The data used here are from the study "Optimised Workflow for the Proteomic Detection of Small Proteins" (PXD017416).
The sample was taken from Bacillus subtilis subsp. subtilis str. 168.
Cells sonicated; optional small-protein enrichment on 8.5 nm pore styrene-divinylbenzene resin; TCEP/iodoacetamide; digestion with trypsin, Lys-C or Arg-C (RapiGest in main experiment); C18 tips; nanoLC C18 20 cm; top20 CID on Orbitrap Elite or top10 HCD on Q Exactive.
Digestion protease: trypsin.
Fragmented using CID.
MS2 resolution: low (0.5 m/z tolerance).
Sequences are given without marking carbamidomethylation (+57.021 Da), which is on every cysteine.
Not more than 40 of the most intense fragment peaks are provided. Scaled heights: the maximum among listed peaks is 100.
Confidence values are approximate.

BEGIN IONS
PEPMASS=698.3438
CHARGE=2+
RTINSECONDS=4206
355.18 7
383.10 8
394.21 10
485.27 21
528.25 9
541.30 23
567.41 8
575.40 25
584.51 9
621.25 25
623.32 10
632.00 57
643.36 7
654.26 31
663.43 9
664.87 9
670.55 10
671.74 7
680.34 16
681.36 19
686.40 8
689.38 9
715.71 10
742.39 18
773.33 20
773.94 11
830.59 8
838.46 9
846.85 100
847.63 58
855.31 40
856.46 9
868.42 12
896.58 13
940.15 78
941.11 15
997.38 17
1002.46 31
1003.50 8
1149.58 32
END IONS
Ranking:
1. DVQGQDVLFFID | confident
PTMs: none; Elemental formula: C64H94N14O21; Calculated monoisotopic mass: 1394.6718 Da; Bond coverage: 6 of 11; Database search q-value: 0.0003; Protein: ATP synthase subunit beta (atpD, P37809)
Annotation: y3 (394.21), y4 (541.30), y5 (654.26), y7 (868.42), b5 (528.25), b6 (643.36), b7 (742.39), b8 (855.31), b9 (1002.46), b10 (1149.58), b4-NH3 (383.10), b8-NH3 (838.46), p-H2O^2 (689.38), b8 isotope (856.46), b9 isotope (1003.50)